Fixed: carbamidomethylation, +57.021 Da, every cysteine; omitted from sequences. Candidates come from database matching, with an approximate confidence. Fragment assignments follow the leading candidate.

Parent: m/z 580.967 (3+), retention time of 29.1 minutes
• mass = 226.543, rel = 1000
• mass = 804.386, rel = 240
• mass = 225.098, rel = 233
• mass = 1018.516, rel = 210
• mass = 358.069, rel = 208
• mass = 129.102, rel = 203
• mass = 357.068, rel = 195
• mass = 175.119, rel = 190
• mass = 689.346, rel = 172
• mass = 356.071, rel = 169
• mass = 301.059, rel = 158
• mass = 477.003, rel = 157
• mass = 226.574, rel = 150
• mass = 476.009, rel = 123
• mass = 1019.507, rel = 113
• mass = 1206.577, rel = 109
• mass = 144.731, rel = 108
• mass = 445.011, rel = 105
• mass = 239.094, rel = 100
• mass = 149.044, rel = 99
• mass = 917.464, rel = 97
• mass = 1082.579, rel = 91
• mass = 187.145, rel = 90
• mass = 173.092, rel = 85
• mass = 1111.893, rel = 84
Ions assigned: 804.39 [y7] | 225.10 [b2] | 1018.52 [y9] | 175.12 [y1] | 689.35 [y6] | 1206.58 [b12-H2O] | 917.46 [y8]
Ranked matches:
1. SHGINTITLDGDKVDR | 0.90
Formula: C72H121N23O27 | Calculated mass: 1739.8802 Da | Cleavages seen: 6 of 15 | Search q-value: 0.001 | Neutral mass: 1739.879 Da

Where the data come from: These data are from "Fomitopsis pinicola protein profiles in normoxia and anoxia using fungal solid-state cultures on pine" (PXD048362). Taxon: Fomitopsis pinicola. Shotgun proteomics compared the brown-rot fungus Fomitopsis pinicola grown in solid-state culture on pine wood under normoxia (air) and anoxia (nitrogen). The aim was to characterise the molecular changes, including wood-degrading enzymes, induced by each atmosphere. The proteins underwent trypsin digestion. Acquisition was done on Orbitrap Exploris 480.